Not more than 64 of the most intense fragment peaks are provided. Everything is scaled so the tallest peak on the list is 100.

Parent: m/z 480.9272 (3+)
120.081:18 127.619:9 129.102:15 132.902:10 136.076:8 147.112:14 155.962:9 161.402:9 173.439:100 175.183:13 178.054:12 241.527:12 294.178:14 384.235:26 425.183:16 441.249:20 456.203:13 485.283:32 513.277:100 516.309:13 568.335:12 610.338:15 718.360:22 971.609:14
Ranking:
1. RINEPINYFFK	0.99
Modifications: none
Formula: C69H101N17O17
Monoisotopic mass: 1439.7561 Da
Intensity explained: 57%
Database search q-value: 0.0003
Precursor neutral mass: 1439.760 Da
Residues the ladder does not order: R1-N3, N7-Y8
Matched peaks: 513.28 b4; 485.28 a4; 384.24 b3; 718.36 y5; 441.25 y3; 120.08 F immonium; 425.18 int(NYF); 129.10 y1-H2O; 610.34 b5; 147.11 y1; 294.18 y2; 136.08 Y immonium

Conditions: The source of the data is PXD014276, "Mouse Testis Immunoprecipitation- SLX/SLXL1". The origin of the sample is Mus musculus. Experimental condition: material: testis lysate; treatment: SLX/SLXL1 antibody immunoprecipitation. Peptides were generated by digestion with trypsin. Fragmentation mode: HCD.